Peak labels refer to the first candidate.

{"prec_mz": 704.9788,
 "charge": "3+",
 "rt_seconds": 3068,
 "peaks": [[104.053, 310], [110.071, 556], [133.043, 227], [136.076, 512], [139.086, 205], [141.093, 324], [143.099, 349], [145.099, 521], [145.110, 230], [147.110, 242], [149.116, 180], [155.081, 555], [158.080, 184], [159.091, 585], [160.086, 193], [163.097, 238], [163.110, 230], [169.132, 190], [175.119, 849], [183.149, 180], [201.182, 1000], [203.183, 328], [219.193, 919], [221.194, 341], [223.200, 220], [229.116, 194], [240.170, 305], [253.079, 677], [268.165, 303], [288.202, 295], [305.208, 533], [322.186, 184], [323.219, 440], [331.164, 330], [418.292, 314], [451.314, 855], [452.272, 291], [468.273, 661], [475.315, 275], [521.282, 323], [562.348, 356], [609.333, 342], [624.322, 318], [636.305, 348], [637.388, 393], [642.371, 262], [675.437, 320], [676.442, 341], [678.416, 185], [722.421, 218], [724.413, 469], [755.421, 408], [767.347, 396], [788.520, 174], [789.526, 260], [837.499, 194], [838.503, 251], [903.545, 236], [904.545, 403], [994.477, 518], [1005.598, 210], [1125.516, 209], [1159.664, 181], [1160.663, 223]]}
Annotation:
175.119,y1 +R
322.186,y2 +F
521.282,y4 +QA
636.305,y5 +D
767.347,y6 +M
994.477,y9 +GGL
1125.516,y10 +M
624.322,b3 +(itraq8)-FGN(deam)
104.053,imm. M
133.043,imm. C(cam)
Potential peptides:
1) (itraq8)-FGN(deam)M(ox)GC(cam)MGGLMDQAFR	high
PTMs: an iTRAQ 8-plex tag on the N-terminus, deamidation on N3, oxidation on M4 and carbamidomethylation on C6; Chemical formula: C81[13C]7H137N24[15N]O27S4; Monoisotopic mass: 2111.9204 Da; Mass error: -2.7 ppm; Precursor neutral mass: 2111.915 Da

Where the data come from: The sample analysed here came from Penaeus vannamei. Digested with trypsin. These spectra were measured on Q Exactive HF.